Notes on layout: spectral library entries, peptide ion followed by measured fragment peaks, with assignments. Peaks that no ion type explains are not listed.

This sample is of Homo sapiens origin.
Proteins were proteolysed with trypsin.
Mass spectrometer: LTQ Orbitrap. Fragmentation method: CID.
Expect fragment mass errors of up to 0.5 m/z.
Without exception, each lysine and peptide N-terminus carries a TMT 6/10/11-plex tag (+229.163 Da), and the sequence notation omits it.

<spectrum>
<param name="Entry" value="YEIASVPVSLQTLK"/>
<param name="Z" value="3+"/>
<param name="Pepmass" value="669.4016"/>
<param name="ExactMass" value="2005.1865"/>
<mz_array>376.2 377.2 489.3 490.3 495.2 545.0 549.1 558.1 588.5 590.3 591.4 636.1 663.5 700.4 718.4 750.8 759.7 793.5 807.4 874.4 875.5 892.4 1088.6 1089.6</mz_array>
<intensity_array>451 94 300 81 29 65 194 173 45 179 50 344 130 96 123 262 689 27 1000 51 36 333 47 33</intensity_array>
<ann>"y1" "y1 iso1" "y2" "y2 iso1" "b7^2+" "b8^2+" "y8-H2O^2+ or y8-NH3^2+" "y8^2+" "b9^2+" "y3" "y3 iso1" "b10-H2O^2+" "parent-H2O^3+" "y4-H2O" "y4" "b12-H2O^2+ or b12-NH3^2+" "b12^2+" "b5" "y13^2+" "b6-H2O" "b6-H2O iso1" "b6" "b8" "b8 iso1"</ann>
</spectrum>
How sure: confident, 99%

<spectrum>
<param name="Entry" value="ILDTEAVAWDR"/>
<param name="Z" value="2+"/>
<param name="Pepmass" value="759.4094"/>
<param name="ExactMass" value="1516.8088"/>
<mz_array>315.1 343.1 456.3 459.2 476.2 530.2 547.1 571.3 572.3 646.3 672.5 717.4 750.4 801.5 846.4 947.4 948.5 971.6 1042.5 1043.6 1062.4 1063.4 1175.5 1176.5 1228.6 1343.6 1344.6</mz_array>
<intensity_array>91 210 154 52 37 37 83 978 119 44 44 312 171 254 49 1000 154 317 260 46 230 57 442 109 40 385 84</intensity_array>
<ann>"a1" "b1" "b2" "y3-NH3" "y3" "y4-NH3" "y4" "b3" "b3 iso1" "y5" "b4" "y6" "parent-H2O^2+" "b5" "y7" "y8" "y8 iso1" "b7" "b8" "b8 iso1" "y9" "y9 iso1" "y10" "y10 iso1" "b9" "b10" "b10 iso1"</ann>
</spectrum>
How sure: confident, 99%